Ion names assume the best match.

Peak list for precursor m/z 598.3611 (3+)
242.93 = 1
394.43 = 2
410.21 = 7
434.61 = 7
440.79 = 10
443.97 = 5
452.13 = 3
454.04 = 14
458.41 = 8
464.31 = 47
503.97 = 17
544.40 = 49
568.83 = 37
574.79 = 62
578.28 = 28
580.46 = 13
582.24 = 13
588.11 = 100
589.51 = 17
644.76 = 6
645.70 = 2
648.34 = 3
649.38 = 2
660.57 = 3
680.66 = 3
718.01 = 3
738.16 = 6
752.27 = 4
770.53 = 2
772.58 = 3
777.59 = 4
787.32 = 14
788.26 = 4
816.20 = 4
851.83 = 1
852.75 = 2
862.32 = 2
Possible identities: no confident match

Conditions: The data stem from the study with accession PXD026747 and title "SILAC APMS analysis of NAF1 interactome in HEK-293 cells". The biological material was derived from Homo sapiens. Sample details: strain: Flp-In T-REx 293; material: cells; time: 3 h induction. Proteins were digested with trypsin. These spectra were measured on LTQ Orbitrap Elite. Fragments were measured at unit resolution, so match them within 0.5 m/z.